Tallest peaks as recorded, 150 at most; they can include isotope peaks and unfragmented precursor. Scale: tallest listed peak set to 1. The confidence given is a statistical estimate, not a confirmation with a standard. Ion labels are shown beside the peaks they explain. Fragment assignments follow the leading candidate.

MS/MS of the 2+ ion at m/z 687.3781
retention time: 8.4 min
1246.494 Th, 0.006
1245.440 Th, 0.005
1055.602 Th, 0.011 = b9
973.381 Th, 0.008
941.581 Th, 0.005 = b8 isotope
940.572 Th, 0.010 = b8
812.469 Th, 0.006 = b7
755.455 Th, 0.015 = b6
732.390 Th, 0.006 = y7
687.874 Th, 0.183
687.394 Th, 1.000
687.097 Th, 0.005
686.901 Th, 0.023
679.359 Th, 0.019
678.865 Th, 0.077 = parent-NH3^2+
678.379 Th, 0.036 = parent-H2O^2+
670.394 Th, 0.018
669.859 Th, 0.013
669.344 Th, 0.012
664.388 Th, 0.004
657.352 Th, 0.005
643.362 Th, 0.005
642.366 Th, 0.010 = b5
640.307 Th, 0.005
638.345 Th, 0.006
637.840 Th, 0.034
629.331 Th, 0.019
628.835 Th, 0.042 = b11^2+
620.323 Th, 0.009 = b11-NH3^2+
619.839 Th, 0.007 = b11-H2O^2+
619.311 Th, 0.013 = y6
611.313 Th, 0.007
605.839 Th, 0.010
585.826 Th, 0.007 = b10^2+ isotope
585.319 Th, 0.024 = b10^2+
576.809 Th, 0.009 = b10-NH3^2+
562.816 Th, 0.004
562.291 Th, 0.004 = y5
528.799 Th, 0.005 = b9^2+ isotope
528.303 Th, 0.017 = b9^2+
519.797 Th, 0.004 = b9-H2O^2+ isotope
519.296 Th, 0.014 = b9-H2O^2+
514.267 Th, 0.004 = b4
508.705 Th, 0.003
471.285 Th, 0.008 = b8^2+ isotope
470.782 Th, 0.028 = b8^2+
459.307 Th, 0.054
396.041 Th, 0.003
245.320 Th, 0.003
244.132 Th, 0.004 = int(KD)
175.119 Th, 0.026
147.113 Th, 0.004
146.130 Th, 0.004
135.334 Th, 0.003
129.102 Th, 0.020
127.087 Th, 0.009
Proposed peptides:
1) RVEEKLGKDNSV 99%
Chemical formula: C57H100N18O21; Precursor error: +7.7 ppm; Explained intensity: 20%; Bonds covered: 8 of 11; Neutral mass: 1372.742 Da; Order not shown by the fragments: R1-E4

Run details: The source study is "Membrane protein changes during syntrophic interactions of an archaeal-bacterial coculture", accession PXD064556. Species in the dataset: Nitratidesulfovibrio vulgaris str. Hildenborough and Methanococcus maripaludis S2. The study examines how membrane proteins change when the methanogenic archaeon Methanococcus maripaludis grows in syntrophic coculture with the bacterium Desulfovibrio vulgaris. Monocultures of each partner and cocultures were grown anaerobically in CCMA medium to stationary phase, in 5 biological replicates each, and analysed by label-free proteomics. The protease here was trypsin. Spectra were acquired by HCD fragmentation; the instrument was Orbitrap Exploris 480.